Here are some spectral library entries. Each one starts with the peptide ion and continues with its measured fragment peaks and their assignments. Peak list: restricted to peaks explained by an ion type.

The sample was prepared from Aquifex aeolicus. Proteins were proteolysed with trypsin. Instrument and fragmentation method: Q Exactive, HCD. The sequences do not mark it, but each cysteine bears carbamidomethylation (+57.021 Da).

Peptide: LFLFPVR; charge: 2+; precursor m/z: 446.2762
169.13;2 <internal-PV-CO>,
175.12;12 <y1>,
197.13;5 <internal-PV>,
233.16;63 <a2>,
261.16;34 <b2>,
354.21;14 <y3-NH3>,
371.24;29 <y3>,
374.24;3 <b3>,
501.28;3 <y4-NH3>,
518.31;42 <y4>,
614.37;1 <y5-NH3>,
631.39;100 <y5>,
778.46;25 <y6>
P(correct): 0.99

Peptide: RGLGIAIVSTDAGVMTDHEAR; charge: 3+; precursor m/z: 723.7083
175.12;46 <y1>,
512.25;46 <y4>,
568.36;51 <b6>,
627.29;32 <y5>,
681.44;91 <b7>,
728.33;52 <y6>,
780.51;53 <b8>,
859.36;100 <y7>,
1015.46;80 <y9>,
1083.62;37 <b11>,
1086.49;41 <y10>,
1211.69;50 <b13>
P(correct): 0.99

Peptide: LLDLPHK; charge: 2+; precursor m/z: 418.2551
199.18;100 <a2>,
227.18;17 <b2>,
284.17;18 <y2>,
342.20;12 <b3>,
363.21;14 <y3-H2O>,
381.22;69 <y3>,
463.23;12 <internal-DLPH>,
494.31;25 <y4>,
591.32;7 <y5-H2O>,
609.34;69 <y5>,
704.41;6 <y6-H2O>,
722.42;39 <y6>
P(correct): 0.99

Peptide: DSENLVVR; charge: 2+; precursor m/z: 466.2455
158.09;13 <y1-NH3>,
175.07;48 <a2>,
175.12;85 <y1>,
185.06;22 <b2-H2O>,
203.07;33 <b2>,
257.16;6 <y2-NH3>,
274.19;54 <y2>,
314.10;24 <b3-H2O>,
332.11;5 <b3>,
357.18;6 <internal-ENL>,
373.26;71 <y3>,
429.13;5 <b4-NH3>,
446.15;5 <b4>,
486.34;42 <y4>,
559.24;6 <b5>,
583.36;16 <y5-NH3>,
600.38;100 <y5>,
711.42;12 <y6-H2O>,
712.40;15 <y6-NH3>,
729.42;59 <y6>
P(correct): 0.99